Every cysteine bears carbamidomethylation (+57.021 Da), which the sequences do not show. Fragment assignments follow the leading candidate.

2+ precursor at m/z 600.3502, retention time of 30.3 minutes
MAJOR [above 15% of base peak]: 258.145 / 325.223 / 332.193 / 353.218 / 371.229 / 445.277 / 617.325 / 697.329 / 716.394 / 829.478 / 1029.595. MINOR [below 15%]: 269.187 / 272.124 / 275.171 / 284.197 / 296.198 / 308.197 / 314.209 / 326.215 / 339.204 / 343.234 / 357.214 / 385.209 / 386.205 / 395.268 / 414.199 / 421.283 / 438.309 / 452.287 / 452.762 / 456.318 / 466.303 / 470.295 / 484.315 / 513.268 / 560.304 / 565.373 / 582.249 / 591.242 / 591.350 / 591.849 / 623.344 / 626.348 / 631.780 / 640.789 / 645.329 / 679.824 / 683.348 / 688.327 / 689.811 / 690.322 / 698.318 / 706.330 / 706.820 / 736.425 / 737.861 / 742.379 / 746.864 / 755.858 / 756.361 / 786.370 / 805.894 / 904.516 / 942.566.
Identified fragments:
258.145,b3
272.124,int. VGD
275.171,y3
296.198,int. LSI-H2O
314.209,int. LSI
332.193,y4
343.234,a4
353.218,b4-H2O
371.229,b4
385.209,int. LVGD
445.277,y5
456.318,a5
466.303,b5-H2O
484.315,b5
560.304,y6
565.373,b6-H2O
591.350,precursor-H2O++
591.849,precursor-H2O++ M+1
617.325,y7
716.394,y8
829.478,y9
942.566,y10
1029.595,y11
Top candidate: GLSILVGDIGAGK (0.90)
Modifications: none
Chemical formula: C53H94N14O17
Error: -5.2 ppm
Matched intensity: 73%
Backbone bonds with an ion: 9 of 12
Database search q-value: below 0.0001
Protein match: General secretion pathway protein A (MXAN_5765, Q1D0C1)
Position in protein: 46-58
Taxon: Myxococcus xanthus
Observed mass: 1198.686 Da
Order taken from the database: G1-L2, A11-K13

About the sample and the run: Source organism: Myxococcus xanthus DK 1622. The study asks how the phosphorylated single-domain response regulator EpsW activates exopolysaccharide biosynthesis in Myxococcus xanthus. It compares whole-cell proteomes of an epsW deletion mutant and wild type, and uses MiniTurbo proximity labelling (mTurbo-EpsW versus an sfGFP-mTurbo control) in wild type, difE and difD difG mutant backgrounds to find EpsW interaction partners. Conditions of this sample: strain: DK1622 background; material: cells. Enzymatic digestion was performed using trypsin. Mass spectrometer: Orbitrap Exploris 480. Fragmentation method: HCD.